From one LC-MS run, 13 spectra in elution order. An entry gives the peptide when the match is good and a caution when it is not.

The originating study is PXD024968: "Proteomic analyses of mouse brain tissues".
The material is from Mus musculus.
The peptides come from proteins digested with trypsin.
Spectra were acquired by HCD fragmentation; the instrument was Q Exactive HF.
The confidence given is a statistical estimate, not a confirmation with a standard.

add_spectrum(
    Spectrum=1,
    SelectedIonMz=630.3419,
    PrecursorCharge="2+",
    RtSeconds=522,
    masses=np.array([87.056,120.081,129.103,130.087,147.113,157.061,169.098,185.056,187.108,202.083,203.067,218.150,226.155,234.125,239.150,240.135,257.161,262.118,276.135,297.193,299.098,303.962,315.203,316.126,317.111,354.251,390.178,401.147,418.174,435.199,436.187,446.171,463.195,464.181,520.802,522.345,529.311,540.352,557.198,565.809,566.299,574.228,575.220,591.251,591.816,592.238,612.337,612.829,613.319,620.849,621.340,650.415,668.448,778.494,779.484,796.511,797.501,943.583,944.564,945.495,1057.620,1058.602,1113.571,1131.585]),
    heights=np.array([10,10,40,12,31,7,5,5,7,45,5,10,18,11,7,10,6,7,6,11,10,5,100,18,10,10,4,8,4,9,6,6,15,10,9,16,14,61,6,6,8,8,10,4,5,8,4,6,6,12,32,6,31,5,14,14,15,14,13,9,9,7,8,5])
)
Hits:
1. SN(+0.98)NFQKPKPAK: 0.70
2. SNNFQKPKPAK via the M+1 peak: 0.10
3. SNN(+0.98)FQKPKPAK: 0.10
Peak assignments under the best match: 147.113 (y(1)); 218.150 (y(2)); 315.203 (y(3)); 540.352 (y(5)); 668.448 (y(6)); 796.511 (y(7)); 943.583 (y(8)); 1057.620 (y(9)); 529.311 (y(9)++); 203.067 (b(2)); 317.111 (b(3)); 464.181 (b(4)); 592.238 (b(5)); 1113.571 (b(10)); 129.103 (y(1)-H2O); 130.087 (y(1)-NH3); 297.193 (y(3)-H2O); 779.484 (y(7)-NH3); 520.802 (y(9)-NH3++); 185.056 (b(2)-H2O); 299.098 (b(3)-H2O); 446.171 (b(4)-H2O); 574.228 (b(5)-H2O); 436.187 (a(4)); 621.340 (prec-H2O++); 169.098 (int PA); 226.155 (int KP); 234.125 (int NF-CO); 257.161 (int QK); 262.118 (int NF); 276.135 (int FQ); 354.251 (int KPK); 390.178 (int NFQ); 87.056 (imm(N)); 120.081 (imm(F))

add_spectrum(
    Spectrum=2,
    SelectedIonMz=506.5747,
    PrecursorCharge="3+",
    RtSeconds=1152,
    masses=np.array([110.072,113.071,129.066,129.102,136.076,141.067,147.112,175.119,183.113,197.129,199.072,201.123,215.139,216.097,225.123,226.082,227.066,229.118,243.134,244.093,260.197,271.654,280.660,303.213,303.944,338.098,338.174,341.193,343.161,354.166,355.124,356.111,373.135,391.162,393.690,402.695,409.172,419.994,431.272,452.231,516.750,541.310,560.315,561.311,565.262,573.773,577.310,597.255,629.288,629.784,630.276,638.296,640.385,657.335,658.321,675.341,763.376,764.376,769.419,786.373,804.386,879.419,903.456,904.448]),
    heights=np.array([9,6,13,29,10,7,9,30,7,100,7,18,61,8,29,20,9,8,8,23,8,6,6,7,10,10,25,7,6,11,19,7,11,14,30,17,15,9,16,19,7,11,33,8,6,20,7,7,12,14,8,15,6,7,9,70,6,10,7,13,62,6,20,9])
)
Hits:
1. ELENEVEN(+0.98)EQKR: 0.99
Formula: C61H100N18O27
Peak assignments: 175.119 (y(1)); 303.213 (y(2)); 431.272 (y(3)); 560.315 (y(4)); 280.660 (y(4)++); 675.341 (y(5)); 338.174 (y(5)++); 804.386 (y(6)); 402.695 (y(6)++); 903.456 (y(7)); 452.231 (y(7)++); 516.750 (y(8)++); 573.773 (y(9)++); 638.296 (y(10)++); 243.134 (b(2)); 271.654 (y(4)-H2O++); 657.335 (y(5)-H2O); 658.321 (y(5)-NH3); 786.373 (y(6)-H2O); 393.690 (y(6)-H2O++); 565.262 (y(9)-NH3++); 629.288 (y(10)-H2O++); 629.784 (y(10)-NH3++); 225.123 (b(2)-H2O); 354.166 (b(3)-H2O); 597.255 (b(5)-H2O); 215.139 (a(2)); 201.123 (int EV-CO); 216.097 (int EN-CO); 226.082 (int EN-H2O); 229.118 (int EV); 244.093 (int EN); 343.161 (int NEV); 355.124 (int ENE-H2O); 373.135 (int ENE)

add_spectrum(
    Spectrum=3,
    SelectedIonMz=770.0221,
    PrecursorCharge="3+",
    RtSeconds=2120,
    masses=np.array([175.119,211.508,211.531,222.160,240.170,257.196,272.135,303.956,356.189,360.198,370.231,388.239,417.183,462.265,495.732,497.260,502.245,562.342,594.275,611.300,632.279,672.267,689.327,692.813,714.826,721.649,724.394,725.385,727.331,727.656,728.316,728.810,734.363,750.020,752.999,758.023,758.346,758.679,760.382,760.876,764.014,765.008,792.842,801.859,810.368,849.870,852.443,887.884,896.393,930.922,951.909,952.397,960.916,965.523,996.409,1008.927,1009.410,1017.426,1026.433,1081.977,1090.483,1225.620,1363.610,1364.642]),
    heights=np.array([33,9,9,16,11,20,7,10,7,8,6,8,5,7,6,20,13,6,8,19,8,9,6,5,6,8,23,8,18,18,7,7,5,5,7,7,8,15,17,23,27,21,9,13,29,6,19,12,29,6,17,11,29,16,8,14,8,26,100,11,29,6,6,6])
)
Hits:
1. KKMEGDLNEMEIQLNHANR plus a calcium ion in place of two protons (+37.947 Da), site not determined: 0.90
Peak assignments: 175.119 (y(1)); 360.198 (y(3)); 497.260 (y(4)); 611.300 (y(5)); 724.394 (y(6)); 852.443 (y(7)); 965.523 (y(8)); 632.279 (y(10)++); 810.368 (y(13)++); 896.393 (y(15)++); 960.916 (y(16)++); 1026.433 (y(17)++); 1090.483 (y(18)++); 257.196 (b(2)); 388.239 (b(3)); 689.327 (b(6)); 672.267 (b(11)++); 728.810 (b(12)++); 792.842 (b(13)++); 272.135 (y(2)-NH3); 594.275 (y(5)-NH3); 801.859 (y(13)-NH3++); 887.884 (y(15)-NH3++); 951.909 (y(16)-H2O++); 952.397 (y(16)-NH3++); 1017.426 (y(17)-H2O++); 1081.977 (y(18)-NH3++); 240.170 (b(2)-NH3); 370.231 (b(3)-H2O); 764.014 (prec-H2O+++)

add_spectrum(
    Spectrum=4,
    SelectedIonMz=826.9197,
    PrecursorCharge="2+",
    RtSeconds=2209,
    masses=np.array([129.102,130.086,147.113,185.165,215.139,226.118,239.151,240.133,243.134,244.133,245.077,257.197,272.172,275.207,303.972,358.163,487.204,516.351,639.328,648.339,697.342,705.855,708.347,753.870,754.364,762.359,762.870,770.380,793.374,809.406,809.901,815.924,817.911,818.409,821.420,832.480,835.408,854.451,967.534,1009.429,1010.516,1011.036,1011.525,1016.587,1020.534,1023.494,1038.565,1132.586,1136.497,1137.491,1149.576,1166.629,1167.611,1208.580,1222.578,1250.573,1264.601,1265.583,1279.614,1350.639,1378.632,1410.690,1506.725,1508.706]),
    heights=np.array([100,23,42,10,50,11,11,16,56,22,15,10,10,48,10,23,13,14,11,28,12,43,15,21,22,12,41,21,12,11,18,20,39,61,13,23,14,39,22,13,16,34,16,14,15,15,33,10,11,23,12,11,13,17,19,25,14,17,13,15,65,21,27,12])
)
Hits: none found

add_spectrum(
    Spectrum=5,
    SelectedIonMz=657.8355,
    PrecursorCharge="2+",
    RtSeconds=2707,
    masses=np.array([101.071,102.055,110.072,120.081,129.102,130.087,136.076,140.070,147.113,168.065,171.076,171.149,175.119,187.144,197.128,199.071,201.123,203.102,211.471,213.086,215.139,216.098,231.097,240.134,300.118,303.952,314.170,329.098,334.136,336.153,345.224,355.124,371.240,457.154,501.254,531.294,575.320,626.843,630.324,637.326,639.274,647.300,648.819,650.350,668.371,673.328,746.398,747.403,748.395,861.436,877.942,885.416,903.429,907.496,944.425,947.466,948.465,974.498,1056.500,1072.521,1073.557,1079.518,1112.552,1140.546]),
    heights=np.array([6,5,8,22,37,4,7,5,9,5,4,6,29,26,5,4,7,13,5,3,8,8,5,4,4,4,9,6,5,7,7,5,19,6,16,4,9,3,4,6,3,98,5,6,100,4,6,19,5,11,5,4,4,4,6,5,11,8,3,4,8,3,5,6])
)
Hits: no confident match

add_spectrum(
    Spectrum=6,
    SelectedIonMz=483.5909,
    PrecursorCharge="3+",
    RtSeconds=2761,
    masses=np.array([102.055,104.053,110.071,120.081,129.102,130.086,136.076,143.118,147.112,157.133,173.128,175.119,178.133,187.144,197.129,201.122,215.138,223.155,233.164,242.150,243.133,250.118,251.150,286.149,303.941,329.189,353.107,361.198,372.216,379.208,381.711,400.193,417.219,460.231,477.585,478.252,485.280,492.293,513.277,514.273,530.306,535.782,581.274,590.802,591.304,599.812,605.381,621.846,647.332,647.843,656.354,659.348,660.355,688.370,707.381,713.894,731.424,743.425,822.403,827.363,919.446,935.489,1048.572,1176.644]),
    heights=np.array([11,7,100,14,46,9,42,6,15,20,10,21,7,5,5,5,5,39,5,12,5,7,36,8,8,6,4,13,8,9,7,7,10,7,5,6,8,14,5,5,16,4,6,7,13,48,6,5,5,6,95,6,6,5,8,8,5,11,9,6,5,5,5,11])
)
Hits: not identified

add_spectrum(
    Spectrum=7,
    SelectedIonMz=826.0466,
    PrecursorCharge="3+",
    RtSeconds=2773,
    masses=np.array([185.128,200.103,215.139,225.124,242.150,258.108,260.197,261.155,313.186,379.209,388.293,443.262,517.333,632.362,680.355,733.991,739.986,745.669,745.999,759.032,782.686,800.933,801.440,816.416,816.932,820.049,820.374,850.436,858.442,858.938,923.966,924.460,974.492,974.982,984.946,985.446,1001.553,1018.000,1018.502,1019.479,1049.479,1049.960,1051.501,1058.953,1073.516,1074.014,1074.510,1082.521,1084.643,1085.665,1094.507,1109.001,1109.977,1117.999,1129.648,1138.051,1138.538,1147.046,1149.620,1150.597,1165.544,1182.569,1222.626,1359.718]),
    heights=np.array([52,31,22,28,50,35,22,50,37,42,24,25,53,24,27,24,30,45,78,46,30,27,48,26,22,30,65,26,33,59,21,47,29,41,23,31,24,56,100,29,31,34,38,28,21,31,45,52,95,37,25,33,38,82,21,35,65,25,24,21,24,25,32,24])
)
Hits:
1. IQHELEEAEERADIAESQVNK with a calcium ion in place of two protons (+37.947 Da); the site is not settled: 0.20
2. LQHELEEAEERADIAESQVNK plus a calcium ion in place of two protons (+37.947 Da), site not determined: 0.20
I/L variants: identical fragment masses.
Peak assignments under the best match: 261.155 (y(2)); 680.355 (y(12)++); 984.946 (y(17)++); 1049.479 (y(18)++); 1117.999 (y(19)++); 745.669 (y(19)+++); 242.150 (b(2)); 379.209 (b(3)); 1058.953 (b(18)++); 1109.001 (y(19)-H2O++); 225.124 (b(2)-NH3); 1049.960 (b(18)-H2O++); 820.049 (prec-H2O+++); 820.374 (prec-NH3+++); 745.999 (y(19)+++ 13C); 985.446 (y(17)++ 13C)

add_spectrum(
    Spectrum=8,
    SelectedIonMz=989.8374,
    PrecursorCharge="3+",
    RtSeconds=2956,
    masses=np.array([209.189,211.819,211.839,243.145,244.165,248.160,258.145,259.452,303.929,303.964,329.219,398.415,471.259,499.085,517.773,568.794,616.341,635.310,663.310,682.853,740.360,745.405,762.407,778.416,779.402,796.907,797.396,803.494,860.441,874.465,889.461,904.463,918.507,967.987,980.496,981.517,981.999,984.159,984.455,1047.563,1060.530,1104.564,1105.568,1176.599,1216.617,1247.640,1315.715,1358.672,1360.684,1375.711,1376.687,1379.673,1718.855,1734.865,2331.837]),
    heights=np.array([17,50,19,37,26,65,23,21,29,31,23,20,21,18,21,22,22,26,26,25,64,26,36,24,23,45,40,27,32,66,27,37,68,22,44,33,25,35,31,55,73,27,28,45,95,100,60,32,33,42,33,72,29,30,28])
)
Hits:
1. KALQ(+0.98)EAHQQTLDDLQAEEDKVNTLTK: 0.30
2. KALQEAHQQ(+0.98)TLDDLQAEEDKVNTLTK: 0.25
3. KALQEAHQ(+0.98)QTLDDLQAEEDKVNTLTK: 0.25
Same sequence; the site is what is uncertain.
Peak assignments under the best match: 248.160 (y(2)); 803.494 (y(7)); 1047.563 (y(9)); 1176.599 (y(10)); 1247.640 (y(11)); 1375.711 (y(12)); 1718.855 (y(15)); 779.402 (b(7)); 568.794 (b(10)++); 682.853 (b(12)++); 740.360 (b(13)++); 796.907 (b(14)++); 1360.684 (b(24)++); 1358.672 (y(12)-NH3); 889.461 (b(8)-H2O); 984.159 (prec-NH3+++); 471.259 (int QQTL)

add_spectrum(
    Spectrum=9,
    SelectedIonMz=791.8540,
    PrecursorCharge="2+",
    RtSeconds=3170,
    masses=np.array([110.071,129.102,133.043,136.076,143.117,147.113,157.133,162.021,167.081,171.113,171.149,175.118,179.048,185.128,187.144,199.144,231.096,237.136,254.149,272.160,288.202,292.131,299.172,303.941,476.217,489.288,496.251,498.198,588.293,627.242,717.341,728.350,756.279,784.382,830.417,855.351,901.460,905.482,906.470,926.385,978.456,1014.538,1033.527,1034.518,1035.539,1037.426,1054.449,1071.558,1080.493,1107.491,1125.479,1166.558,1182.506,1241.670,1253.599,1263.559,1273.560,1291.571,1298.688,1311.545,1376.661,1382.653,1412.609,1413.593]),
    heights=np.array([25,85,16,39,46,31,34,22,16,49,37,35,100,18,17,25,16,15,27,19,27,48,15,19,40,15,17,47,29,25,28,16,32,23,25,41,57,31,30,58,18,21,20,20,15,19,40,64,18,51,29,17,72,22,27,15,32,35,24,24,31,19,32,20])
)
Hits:
1. AVTEGAQAVEEPSIC(+57.02) + a sodium ion in place of a proton (+21.982 Da) (site open): 0.90
Peak assignments: 179.048 (y(1)); 292.131 (y(2)); 476.217 (y(4)); 627.242 (y(5)); 756.279 (y(6)); 855.351 (y(7)); 926.385 (y(8)); 1054.449 (y(9)); 1125.479 (y(10)); 1182.506 (y(11)); 1311.545 (y(12)); 1412.609 (y(13)); 171.113 (b(2)); 272.160 (b(3)); 728.350 (b(8)); 1107.491 (b(11)); 1291.571 (b(13)); 1037.426 (y(9)-NH3); 254.149 (b(3)-H2O); 1273.560 (b(13)-H2O); 143.117 (a(2)); 231.096 (int TE); 299.172 (int QAV); 133.043 (imm(C(cam)))

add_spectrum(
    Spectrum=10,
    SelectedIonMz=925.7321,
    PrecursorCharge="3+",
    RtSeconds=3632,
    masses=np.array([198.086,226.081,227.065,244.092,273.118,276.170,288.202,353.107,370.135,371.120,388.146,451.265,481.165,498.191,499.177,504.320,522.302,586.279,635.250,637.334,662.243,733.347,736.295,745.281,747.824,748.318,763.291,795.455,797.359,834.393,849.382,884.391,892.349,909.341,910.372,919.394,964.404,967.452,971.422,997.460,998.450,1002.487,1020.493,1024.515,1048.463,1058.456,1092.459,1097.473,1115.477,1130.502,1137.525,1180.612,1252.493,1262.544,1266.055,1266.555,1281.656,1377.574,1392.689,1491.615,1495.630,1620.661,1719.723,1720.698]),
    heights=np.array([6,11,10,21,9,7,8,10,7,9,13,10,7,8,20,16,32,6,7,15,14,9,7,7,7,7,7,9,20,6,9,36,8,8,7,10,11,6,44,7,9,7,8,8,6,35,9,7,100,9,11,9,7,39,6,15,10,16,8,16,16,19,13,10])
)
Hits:
1. QDSGQYTFKVENDFGSSSC(+57.02)DAYLR via the M+1 peak: 0.80
Peak assignments: 288.202 (y(2)); 451.265 (y(3)); 522.302 (y(4)); 637.334 (y(5)); 797.359 (y(6)); 884.391 (y(7)); 971.422 (y(8)); 1058.456 (y(9)); 1115.477 (y(10)); 1262.544 (y(11)); 1377.574 (y(12)); 1491.615 (y(13)); 1620.661 (y(14)); 1719.723 (y(15)); 1048.463 (y(18)++); 1266.055 (y(22)++); 244.092 (b(2)); 388.146 (b(4)); 1097.473 (y(10)-H2O); 226.081 (b(2)-H2O); 227.065 (b(2)-NH3); 370.135 (b(4)-H2O); 371.120 (b(4)-NH3); 498.191 (b(5)-H2O); 499.177 (b(5)-NH3); 662.243 (b(6)-NH3); 763.291 (b(7)-NH3); 1137.525 (b(10)-NH3); 1266.555 (b(11)-NH3); 1495.630 (b(13)-NH3); 747.824 (b(13)-H2O++); 748.318 (b(13)-NH3++); 919.394 (prec-H2O+++); 273.118 (int SGQ); 276.170 (int FK)

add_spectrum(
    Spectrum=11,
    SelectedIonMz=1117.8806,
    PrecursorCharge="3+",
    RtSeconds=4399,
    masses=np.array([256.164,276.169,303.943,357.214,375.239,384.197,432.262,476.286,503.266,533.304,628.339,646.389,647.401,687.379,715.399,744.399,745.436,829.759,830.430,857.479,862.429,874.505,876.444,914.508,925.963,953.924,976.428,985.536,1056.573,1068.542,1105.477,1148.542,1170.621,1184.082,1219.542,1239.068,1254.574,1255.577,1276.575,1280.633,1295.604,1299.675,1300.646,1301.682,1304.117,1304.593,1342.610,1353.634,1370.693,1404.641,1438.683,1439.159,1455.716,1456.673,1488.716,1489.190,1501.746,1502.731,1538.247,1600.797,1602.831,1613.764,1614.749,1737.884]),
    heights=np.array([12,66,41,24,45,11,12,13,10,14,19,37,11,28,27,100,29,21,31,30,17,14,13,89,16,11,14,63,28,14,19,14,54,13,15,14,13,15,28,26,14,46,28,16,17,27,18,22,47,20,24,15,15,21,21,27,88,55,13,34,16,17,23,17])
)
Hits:
1. FKVTGLVEGN(+0.98)EYEFHVMAENAAGIGPASGISR: 0.80
Peak assignments: 432.262 (y(4)); 687.379 (y(7)); 744.399 (y(8)); 857.479 (y(9)); 914.508 (y(10)); 985.536 (y(11)); 1056.573 (y(12)); 1170.621 (y(13)); 1299.675 (y(14)); 1370.693 (y(15)); 1501.746 (y(16)); 1600.797 (y(17)); 1737.884 (y(18)); 1304.117 (y(25)++); 1353.634 (y(26)++); 1438.683 (y(28)++); 276.169 (b(2)); 375.239 (b(3)); 476.286 (b(4)); 533.304 (b(5)); 646.389 (b(6)); 874.505 (b(8)); 1614.749 (b(14)); 925.963 (b(16)++); 1148.542 (b(20)++); 1489.190 (b(29)++); 1239.068 (b(23)-H2O++); 1295.604 (b(24)-H2O++)

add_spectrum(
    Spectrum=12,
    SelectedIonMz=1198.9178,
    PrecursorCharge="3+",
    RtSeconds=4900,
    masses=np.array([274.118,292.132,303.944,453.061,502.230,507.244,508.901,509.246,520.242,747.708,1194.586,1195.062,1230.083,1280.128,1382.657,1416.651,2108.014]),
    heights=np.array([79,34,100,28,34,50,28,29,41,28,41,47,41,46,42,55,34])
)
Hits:
1. GSFIDLEC(+57.02)IVAGSHPISIQWFKDDQEISASDK via the M+2 peak: 0.55
2. GSFIDLEC(+57.02)IVAGSHPISIQ(+0.98)WFKDDQEISASDK via the M+1 peak: 0.05
Deamidation and a 13C precursor both add about 1 Da.
Peak assignments under the best match: 507.244 (y(5)); 1382.657 (y(12)); 1194.586 (y(21)++); 292.132 (b(3)); 520.242 (b(5)); 274.118 (b(3)-H2O); 502.230 (b(5)-H2O)

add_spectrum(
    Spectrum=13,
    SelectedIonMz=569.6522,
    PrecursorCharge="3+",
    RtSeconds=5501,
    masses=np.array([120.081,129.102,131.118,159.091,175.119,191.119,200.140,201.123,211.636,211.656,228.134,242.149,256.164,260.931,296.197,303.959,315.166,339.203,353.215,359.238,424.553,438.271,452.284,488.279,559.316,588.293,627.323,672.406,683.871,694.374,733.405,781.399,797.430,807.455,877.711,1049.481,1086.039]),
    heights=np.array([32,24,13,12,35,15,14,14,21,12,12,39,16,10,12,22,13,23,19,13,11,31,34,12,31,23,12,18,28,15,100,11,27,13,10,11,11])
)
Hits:
1. IQVIDISMILAEAIR + a sodium ion in place of a proton (+21.982 Da) (site open): 0.90
Peak assignments: 175.119 (y(1)); 359.238 (y(3)); 488.279 (y(4)); 559.316 (y(5)); 672.406 (y(6)); 627.323 (y(11)++); 683.871 (y(12)++); 733.405 (y(13)++); 797.430 (y(14)++); 242.149 (b(2)); 200.140 (int QV-CO); 201.123 (int IS); 228.134 (int QV)